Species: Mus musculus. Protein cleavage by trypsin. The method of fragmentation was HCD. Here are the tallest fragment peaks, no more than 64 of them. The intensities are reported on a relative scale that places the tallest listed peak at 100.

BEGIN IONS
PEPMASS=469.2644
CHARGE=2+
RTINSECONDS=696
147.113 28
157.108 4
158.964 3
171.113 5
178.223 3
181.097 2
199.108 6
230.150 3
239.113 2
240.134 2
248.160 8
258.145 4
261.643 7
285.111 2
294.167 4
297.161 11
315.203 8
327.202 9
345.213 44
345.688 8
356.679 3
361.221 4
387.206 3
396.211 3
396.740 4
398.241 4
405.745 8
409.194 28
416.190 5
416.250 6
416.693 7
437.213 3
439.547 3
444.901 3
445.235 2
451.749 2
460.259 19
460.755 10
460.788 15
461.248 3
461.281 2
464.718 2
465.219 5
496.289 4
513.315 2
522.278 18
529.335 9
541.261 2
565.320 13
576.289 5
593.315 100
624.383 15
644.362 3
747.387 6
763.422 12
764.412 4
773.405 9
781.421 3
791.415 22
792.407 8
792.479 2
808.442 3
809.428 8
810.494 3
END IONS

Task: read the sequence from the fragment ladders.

A neutral mass of 936.514 Da follows from the precursor at m/z 469.2644 with charge 2+.

y ladder (C-terminus first), start = water + proton (19.018):
y1 147.113: +128.095 = K
y2 248.160: +101.047 = T
y3 345.213: +97.053 = P
y4 416.250: +71.037 = A
y5 529.335: +113.085 = L/I
y6 644.362: +115.027 = D
y7 781.421: +137.059 = H
What is left from the last y ion to MH+: 156.10 = R

Beginning at a proton (1.007), read the b ions from the N-terminus:
b2 294.167: +293.160 = a gap that fits H + R (order open)
b3 409.194: +115.027 = D
b4 522.278: +113.084 = L/I
b5 593.315: +71.037 = A
b7 791.415: +198.100 = a gap that fits P + T (order open)
Subtract the last b ion from the whole peptide (MH+, less water): 128.10 = K

RHDLAPTK, calculated mass 936.514 Da, is the peptide that was matched. Telling L from I takes more than these masses.

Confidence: near certain, 99%
Fragment ions: 147.113 [y1], 248.160 [y2], 345.213 [y3], 416.250 [y4], 529.335 [y5], 644.362 [y6], 781.421 [y7], 294.167 [b2], 409.194 [b3], 522.278 [b4], 261.643 [b4++], 593.315 [b5], 297.161 [b5++], 345.688 [b6++], 791.415 [b7], 396.211 [b7++], 230.150 [y2-H2O], 327.202 [y3-H2O], 398.241 [y4-H2O], 576.289 [b5-NH3], 773.405 [b7-H2O], 387.206 [b7-H2O++], 565.320 [a5], 763.422 [a7], 460.259 [precursor-H2O++], 460.755 [precursor-NH3++], 171.113 [internal PT-CO], 181.097 [internal PT-H2O], 199.108 [internal PT], 437.213 [internal HDLA]